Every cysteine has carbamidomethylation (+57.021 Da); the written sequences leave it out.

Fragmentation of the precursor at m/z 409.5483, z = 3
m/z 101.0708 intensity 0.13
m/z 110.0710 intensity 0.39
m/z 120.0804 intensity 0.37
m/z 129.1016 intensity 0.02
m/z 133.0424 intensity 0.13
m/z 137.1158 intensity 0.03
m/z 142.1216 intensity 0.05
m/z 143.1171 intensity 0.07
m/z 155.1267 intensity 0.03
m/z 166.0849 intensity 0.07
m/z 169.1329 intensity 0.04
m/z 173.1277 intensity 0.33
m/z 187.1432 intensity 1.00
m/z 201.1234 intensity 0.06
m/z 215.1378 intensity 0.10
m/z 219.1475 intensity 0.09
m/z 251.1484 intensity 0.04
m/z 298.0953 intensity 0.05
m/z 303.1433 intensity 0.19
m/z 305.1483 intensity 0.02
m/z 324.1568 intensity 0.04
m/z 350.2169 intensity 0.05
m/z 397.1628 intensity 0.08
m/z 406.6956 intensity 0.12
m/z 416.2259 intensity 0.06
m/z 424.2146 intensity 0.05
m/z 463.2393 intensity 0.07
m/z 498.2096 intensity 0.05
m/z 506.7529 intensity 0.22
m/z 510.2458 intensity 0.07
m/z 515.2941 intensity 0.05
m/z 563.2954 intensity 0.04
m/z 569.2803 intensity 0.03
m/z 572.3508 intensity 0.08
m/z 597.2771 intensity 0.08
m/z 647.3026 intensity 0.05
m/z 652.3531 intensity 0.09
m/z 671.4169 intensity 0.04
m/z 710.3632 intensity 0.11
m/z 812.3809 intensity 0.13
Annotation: a2 = 187.14, imm H = 110.07, imm F = 120.08, int LS-CO = 173.13, y8++ = 506.75, y2 = 303.14, imm C(cam) = 133.04, y6 = 812.38, y6++ = 406.70, b2 = 215.14, y5 = 652.35, int CHV = 397.16, y1 = 166.08, int LCHV = 510.25, y7++ = 463.24, y3 = 416.23, int LS = 201.12, int CH = 298.10, int SLCH = 498.21, int HVI = 350.22, y4 = 515.29, int IH = 251.15, y9++ = 563.30
Putative peptide: TLSLCHVIHF (99%)
Chemical formula: C56H87N15O14S
Source protein: Small ribosomal subunit protein mS29 (DAP3, P51398)
Position in protein: 135-144
Taxon: Homo sapiens
Observed mass: 1225.623 Da
Stretches of unproven order: none

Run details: Sample organism: Homo sapiens. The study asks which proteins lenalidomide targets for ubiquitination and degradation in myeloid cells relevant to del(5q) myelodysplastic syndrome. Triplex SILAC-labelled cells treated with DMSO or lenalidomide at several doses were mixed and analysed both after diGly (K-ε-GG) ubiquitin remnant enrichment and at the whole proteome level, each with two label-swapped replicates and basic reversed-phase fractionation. Sample conditions: extract: whole proteome; method: triplex SILAC (light/medium/heavy), basic reversed-phase fractionation, Q Exactive; silac mix: light lenalidomide 1 uM, medium lenalidomide 10 uM, heavy DMSO; fraction: 21. Dissociation method: HCD.